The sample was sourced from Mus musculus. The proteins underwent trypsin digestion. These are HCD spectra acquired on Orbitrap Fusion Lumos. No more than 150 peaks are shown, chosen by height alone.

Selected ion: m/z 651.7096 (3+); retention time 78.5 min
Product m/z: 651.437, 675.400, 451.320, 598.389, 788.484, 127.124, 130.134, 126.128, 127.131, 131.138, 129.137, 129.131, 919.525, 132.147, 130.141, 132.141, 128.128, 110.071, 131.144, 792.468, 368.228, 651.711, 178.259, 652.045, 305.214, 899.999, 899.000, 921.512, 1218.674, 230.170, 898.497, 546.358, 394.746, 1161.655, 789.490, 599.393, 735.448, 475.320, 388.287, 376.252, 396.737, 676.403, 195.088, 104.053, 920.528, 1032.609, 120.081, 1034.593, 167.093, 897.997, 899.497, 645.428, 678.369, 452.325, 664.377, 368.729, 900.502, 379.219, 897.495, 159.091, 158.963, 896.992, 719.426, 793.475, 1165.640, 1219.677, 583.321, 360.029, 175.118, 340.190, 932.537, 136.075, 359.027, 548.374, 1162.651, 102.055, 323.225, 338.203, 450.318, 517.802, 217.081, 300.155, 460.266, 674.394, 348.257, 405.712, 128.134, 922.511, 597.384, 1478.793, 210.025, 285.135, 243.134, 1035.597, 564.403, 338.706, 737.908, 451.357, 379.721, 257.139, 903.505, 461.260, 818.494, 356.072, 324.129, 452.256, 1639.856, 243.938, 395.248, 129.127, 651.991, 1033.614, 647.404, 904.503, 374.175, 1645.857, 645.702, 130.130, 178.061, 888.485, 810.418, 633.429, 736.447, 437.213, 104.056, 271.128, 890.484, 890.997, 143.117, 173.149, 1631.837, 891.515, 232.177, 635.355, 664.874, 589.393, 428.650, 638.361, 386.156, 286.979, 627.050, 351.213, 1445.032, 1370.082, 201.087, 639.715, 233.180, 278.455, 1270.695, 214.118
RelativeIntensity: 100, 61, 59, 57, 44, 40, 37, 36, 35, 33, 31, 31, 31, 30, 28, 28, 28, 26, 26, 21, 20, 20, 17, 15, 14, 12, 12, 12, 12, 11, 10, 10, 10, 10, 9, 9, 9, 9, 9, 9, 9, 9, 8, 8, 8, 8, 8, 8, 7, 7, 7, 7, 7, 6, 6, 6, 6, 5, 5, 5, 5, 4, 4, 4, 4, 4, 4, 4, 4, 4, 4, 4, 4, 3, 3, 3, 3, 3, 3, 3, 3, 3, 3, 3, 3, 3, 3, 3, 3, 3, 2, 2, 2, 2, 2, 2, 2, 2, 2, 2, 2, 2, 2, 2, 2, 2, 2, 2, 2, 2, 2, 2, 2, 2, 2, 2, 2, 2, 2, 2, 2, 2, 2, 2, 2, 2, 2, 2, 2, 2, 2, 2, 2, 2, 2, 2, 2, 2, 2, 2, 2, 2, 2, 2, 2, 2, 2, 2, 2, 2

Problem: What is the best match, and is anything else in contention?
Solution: (+304.21)-AVAEIMLEGHFK(+304.21), near certain, 99%

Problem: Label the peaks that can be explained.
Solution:
451.320 y1 +K(+304.21)
598.389 y2 +F
735.448 y3 +H
368.228 y3 2+
792.468 y4 +G
396.737 y4 2+
921.512 y5 +E
461.260 y5 2+
1034.593 y6 +L
517.802 y6 2+
1165.640 y7 +M
583.321 y7 2+
1478.793 y10 +AEI
376.252 b1 +(+304.21)-A
475.320 b2 +V
546.358 b3 +A
675.400 b4 +E
788.484 b5 +I
919.525 b6 +M
1032.609 b7 +L
1161.655 b8 +E
1218.674 b9 +G
678.369 b10 2+ +H
903.505 y5-H2O
452.256 y5-H2O 2+
348.257 a1
647.404 a4
645.702 precursor-H2O 3+
651.711 precursor 3+
167.093 GH-CO internal
195.088 GH internal
201.087 AE internal
243.134 EI internal
257.139 HF-CO internal
285.135 HF internal
300.155 VAE internal
324.129 EGH internal
374.175 EIM internal
437.213 LEGH internal
102.055 immonium E
104.053 immonium M
110.071 immonium H
120.081 immonium F
305.214 intact tag
126.128 reporter
127.124 reporter
127.131 reporter
128.128 reporter
128.134 reporter
129.127 reporter
129.131 reporter
129.137 reporter
130.130 reporter
130.134 reporter
130.141 reporter
131.138 reporter
131.144 reporter
132.141 reporter
132.147 reporter
368.729 y3 2+ isotope
452.325 y1 isotope
599.393 y2 isotope
652.045 precursor 3+ isotope
676.403 b4 isotope
736.447 y3 isotope
789.490 b5 isotope
793.475 y4 isotope
904.503 y5-H2O isotope
920.528 b6 isotope
922.511 y5 isotope
1033.614 b7 isotope
1035.597 y6 isotope
1162.651 b8 isotope
1219.677 b9 isotope

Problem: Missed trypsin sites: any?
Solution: No missed cleavages.